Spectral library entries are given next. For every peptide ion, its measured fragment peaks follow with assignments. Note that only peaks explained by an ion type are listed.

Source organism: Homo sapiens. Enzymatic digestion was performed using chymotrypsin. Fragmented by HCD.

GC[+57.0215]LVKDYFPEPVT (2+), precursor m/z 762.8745
169.1339: 45 <internal PV-CO>, 197.1288: 65 <internal PV>,
218.0598: 15 <b2>, 227.1031: 23 <internal PE>,
298.1769: 16 <y3-H2O>, 316.1876: 100 <y3>,
324.1563: 17 <internal PEP>, 331.1444: 24 <b3>,
423.2250: 10 <internal PEPV>, 430.2131: 11 <b4>,
542.2834: 24 <y5>, 554.2623: 18 <internal KDYF>,
673.3351: 11 <b6>, 689.3513: 9 <y6>,
836.3989: 21 <b7>, 955.4719: 9 <a8>,
983.4670: 85 <b8>, 1095.5380: 7 <y9>,
1181.5673: 10 <a10>, 1209.5627: 90 <b10>
ID confidence: 0.99

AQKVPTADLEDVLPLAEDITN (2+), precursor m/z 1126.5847
183.1495: 8 <internal LP-CO>, 200.1033: 7 <b2>,
211.1445: 10 <internal LP>, 215.1395: 8 <internal IT>,
234.1089: 26 <y2>, 282.1819: 10 <internal PLA>,
316.1147: 7 <internal AED>, 328.1989: 10 <b3>,
409.2572: 8 <b4-H2O>, 411.2251: 17 <internal PLAE>,
427.2677: 45 <b4>, 526.2524: 67 <internal PLAED>,
627.3007: 7 <internal PTADLE>, 639.3370: 33 <internal PLAEDI>,
662.3005: 7 <y6>, 696.4044: 8 <b7>,
854.4271: 8 <y8-H2O>, 855.4147: 13 <y8-NH3>,
872.4382: 94 <y8>, 953.4968: 12 <b18++>,
985.5227: 25 <y9>, 1053.5562: 12 <b10>,
1168.5872: 13 <b11>, 1267.6561: 35 <b12>,
1362.7285: 9 <b13-H2O>, 1380.7405: 100 <b13>,
1590.8774: 9 <b15>, 1661.9161: 7 <b16>
ID confidence: 0.99